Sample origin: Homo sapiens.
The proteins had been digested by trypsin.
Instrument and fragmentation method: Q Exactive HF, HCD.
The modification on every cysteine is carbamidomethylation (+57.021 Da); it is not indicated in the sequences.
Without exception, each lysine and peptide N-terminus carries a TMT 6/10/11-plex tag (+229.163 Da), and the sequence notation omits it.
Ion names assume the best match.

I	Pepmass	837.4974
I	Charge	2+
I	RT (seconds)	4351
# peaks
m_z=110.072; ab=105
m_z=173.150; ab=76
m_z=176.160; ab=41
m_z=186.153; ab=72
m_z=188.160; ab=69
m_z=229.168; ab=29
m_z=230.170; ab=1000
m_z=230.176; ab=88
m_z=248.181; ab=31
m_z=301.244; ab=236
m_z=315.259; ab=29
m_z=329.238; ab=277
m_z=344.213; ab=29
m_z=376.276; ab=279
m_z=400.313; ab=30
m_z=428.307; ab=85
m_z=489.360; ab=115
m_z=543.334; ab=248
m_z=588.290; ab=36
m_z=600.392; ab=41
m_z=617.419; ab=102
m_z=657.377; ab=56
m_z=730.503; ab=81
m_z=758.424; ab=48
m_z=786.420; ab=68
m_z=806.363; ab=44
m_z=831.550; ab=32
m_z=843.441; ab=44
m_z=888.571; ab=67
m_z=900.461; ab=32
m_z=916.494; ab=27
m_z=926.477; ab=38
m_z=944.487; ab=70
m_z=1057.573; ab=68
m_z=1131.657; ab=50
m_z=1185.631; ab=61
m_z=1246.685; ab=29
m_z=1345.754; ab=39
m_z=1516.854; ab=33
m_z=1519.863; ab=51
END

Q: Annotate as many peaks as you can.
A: 376.28 = y1 +K, 489.36 = y2 +L, 617.42 = y3 +Q, 730.50 = y4 +L, 831.55 = y5 +T, 888.57 = y6 +G, 1131.66 = y8 +NE, 1246.69 = y9 +D, 1345.75 = y10 +V, 329.24 = b1 +V, 428.31 = b2 +V, 543.33 = b3 +D, 657.38 = b4 +N, 786.42 = b5 +E, 843.44 = b6 +G, 944.49 = b7 +T, 1057.57 = b8 +L, 1185.63 = b9 +Q, 600.39 = y3-17, 926.48 = b7-18, 301.24 = a1, 400.31 = a2, 758.42 = a5, 916.49 = a7, 230.17 = cleaved tag

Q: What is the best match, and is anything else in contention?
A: {"VVDNEGTLQLK": "99%"}

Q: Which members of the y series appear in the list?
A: y1, y2, y3, y4, y5, y6, y8, y9 and y10.

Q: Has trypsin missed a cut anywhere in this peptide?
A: No site was missed.

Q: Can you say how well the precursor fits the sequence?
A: The theoretical m/z is 837.4955, which gives an error of +2.2 ppm.